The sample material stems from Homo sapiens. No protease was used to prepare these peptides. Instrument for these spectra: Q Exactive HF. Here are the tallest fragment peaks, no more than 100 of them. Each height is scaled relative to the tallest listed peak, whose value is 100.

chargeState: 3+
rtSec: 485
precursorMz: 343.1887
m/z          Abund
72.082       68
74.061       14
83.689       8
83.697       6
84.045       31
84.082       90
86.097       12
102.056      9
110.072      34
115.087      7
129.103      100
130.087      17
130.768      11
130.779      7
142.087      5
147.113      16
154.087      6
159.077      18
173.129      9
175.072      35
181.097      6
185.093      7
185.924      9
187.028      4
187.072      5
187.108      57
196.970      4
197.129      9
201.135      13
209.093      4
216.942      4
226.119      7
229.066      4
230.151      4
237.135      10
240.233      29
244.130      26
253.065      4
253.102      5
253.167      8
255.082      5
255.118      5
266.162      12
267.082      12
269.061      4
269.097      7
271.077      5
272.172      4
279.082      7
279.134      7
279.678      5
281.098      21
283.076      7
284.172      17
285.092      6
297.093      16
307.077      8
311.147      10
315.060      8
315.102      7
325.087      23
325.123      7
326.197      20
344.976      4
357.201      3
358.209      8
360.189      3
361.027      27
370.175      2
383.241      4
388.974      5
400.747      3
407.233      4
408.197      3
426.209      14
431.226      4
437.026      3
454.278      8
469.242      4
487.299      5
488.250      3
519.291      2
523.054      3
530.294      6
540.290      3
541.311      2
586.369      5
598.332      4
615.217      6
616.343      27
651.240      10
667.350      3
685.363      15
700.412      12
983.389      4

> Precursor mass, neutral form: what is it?
It comes to 1026.544 Da, via (m/z − 1.00728) × 3.

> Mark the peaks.
- y1, 147.113
- y1++, 74.061
- y2, 284.172
- y3, 383.241
- y4, 454.278
- y5, 541.311
- y6, 598.332
- y7, 685.363
- y8++, 407.233
- b5++, 244.130
- y1-H2O, 129.103
- y1-NH3, 130.087
- y2-H2O, 266.162
- y7-H2O, 667.350
- b5-H2O, 469.242
- b6-NH3++, 279.134
- a2, 187.108
- KSGS internal, 360.189
- imm V, 72.082
- imm K-NH3, 84.082
- imm H, 110.072

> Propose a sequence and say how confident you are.
1. DVKSGSAVHK [0.99]

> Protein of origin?
U3 small nucleolar RNA-associated protein 4 homolog (UTP4, Q969X6), residues 172 to 181.